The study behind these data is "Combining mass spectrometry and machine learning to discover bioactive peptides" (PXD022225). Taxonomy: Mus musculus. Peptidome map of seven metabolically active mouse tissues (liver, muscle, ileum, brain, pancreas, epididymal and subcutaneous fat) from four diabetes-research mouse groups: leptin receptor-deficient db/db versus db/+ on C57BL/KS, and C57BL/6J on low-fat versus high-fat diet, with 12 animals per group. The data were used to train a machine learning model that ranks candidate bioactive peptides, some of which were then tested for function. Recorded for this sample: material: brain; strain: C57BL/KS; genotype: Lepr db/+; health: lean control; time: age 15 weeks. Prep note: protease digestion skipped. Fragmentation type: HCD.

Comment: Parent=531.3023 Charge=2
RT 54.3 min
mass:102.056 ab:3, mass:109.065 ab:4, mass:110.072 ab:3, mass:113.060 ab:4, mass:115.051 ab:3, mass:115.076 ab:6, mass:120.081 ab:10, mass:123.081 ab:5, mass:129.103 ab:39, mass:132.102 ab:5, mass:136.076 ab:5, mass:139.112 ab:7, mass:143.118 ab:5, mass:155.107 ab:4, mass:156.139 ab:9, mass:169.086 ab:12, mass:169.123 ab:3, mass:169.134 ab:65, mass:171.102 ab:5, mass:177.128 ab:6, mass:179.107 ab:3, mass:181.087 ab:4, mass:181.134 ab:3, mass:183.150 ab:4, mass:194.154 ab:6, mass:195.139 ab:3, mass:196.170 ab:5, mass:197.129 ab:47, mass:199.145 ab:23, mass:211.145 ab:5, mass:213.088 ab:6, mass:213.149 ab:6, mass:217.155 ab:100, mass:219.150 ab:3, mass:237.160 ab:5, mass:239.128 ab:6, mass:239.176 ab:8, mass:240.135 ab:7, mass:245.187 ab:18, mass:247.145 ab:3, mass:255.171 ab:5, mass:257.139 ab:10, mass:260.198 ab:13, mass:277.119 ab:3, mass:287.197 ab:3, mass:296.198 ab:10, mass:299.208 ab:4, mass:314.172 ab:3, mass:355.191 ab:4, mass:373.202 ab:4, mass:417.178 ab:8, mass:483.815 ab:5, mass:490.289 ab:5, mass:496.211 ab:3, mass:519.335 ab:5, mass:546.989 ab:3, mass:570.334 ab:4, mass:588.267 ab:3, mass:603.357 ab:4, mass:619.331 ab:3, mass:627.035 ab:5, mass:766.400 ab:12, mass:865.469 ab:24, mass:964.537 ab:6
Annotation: 132.102 y1, 260.198 y2, 490.289 y4, 619.331 y5, 766.400 y6, 865.469 y7, 964.537 y8, 197.129 b2, 296.198 b3, 169.134 a2, 102.056 Imm-E, 120.081 Imm-F
Proposed peptide: PVVFETEKL
Est. probability: 99%
Alternative assignments: -
Formula: C50H80N10O15
Precursor mass error: +9.0 ppm
Matched intensity: 33%
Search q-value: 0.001
Protein match: Mitochondrial import receptor subunit TOM22 homolog (Tomm22, Q9CPQ3)
Residues: 98-106
Species: Mus musculus